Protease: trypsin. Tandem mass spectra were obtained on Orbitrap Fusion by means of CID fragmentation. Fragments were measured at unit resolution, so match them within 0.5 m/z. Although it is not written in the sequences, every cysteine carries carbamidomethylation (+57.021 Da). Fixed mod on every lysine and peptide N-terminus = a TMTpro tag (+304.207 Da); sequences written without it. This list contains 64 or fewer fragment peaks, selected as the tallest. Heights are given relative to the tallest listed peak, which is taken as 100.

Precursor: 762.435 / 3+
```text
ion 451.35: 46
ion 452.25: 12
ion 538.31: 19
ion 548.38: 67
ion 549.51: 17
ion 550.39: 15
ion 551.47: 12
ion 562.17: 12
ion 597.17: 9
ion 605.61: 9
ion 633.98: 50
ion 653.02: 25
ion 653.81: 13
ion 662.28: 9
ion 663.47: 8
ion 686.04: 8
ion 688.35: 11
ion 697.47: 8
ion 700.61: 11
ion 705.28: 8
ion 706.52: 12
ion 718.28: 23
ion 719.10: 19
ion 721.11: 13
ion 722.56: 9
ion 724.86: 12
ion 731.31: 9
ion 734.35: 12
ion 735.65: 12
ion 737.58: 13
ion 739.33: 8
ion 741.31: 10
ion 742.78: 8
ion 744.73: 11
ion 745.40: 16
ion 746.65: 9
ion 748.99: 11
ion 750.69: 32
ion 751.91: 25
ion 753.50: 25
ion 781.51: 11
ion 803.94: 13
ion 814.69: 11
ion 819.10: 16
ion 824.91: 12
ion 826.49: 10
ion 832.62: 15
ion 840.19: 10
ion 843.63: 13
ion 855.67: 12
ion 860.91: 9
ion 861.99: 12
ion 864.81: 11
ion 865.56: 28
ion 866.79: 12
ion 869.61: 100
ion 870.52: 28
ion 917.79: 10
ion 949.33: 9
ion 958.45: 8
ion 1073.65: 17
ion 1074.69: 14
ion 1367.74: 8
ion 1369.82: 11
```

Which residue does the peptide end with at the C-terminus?
Residue: lysine (K).

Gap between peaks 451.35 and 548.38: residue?
The step is 97.03; proline (P) has residue mass 97.05 and matches it.

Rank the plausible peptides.
1) FLGDSANLSILSGGTPK (prob. 99%)

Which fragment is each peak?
{"451.35": "y1", "548.38": "y2", "549.51": "y2 isotope", "562.17": "b8++", "605.61": "b9++", "706.52": "y4", "731.31": "y12++", "737.58": "b4", "819.10": "b14++", "869.61": "b15++"}

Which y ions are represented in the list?
y1, y2, y4 and y12.